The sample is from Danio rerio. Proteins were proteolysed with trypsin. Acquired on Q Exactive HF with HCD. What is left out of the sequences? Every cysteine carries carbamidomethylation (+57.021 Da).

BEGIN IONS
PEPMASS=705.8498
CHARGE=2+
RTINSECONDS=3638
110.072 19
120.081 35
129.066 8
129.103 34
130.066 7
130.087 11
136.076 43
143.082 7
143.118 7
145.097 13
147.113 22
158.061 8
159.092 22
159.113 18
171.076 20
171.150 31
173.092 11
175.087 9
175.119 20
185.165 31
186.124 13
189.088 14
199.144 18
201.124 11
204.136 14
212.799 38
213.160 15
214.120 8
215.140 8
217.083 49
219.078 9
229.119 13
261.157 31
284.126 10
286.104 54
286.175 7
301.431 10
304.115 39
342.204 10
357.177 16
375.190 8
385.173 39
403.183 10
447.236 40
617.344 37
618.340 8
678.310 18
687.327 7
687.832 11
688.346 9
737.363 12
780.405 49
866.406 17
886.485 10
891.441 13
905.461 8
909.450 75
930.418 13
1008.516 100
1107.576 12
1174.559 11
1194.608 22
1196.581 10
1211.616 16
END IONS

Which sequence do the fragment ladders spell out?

Neutral precursor mass: 1409.685 Da, from m/z 705.8498 at charge 2+.

The y ladder begins at 19.018 (water plus a proton) and is read from the C-terminus:
y1 147.113: +128.095 = K
y2 204.136: +57.023 = G
y3 261.157: +57.021 = G
y4 447.236: +186.079 = W
y6 617.344: +170.108 = possibly A + V, or G + L/I (order not shown)
y7 780.405: +163.061 = Y
y8 909.450: +129.045 = E
y9 1008.516: +99.066 = V
y10 1107.576: +99.060 = V
y11 1194.608: +87.032 = S
The whole peptide (MH+) lies 216.08 above the last y ion, matching possibly D + T, or E + S (order not shown)

b ladder, starting at 1.007 for a proton, read from the N-terminus:
b2 217.083: +216.076 = possibly D + T, or E + S (order not shown)
b3 304.115: +87.032 = S
b4 403.183: +99.068 = V

Sequence with mass gaps: [216.076]SVVEY[170.108]WGGK.

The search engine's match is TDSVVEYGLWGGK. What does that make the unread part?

216.076 Da is TD, whose residues add up to 216.075.
170.108 Da is GL, whose residues add up to 170.106.
Peptide mass: 1409.683 Da (calculated).

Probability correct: 99%
Labelled peaks:
* 147.113 = y1
* 204.136 = y2
* 261.157 = y3
* 447.236 = y4
* 617.344 = y6
* 780.405 = y7
* 909.450 = y8
* 1008.516 = y9
* 1107.576 = y10
* 1194.608 = y11
* 217.083 = b2
* 304.115 = b3
* 403.183 = b4
* 129.103 = y1-H2O
* 130.087 = y1-NH3
* 186.124 = y2-H2O
* 891.441 = y8-H2O
* 286.104 = b3-H2O
* 385.173 = b4-H2O
* 189.088 = a2
* 375.190 = a4
* 171.150 = internal-VV-CO
* 199.144 = internal-VV
* 201.124 = internal-VE-CO
* 229.119 = internal-VE
* 286.175 = internal-SVV
* 136.076 = immonium Y
* 159.092 = immonium W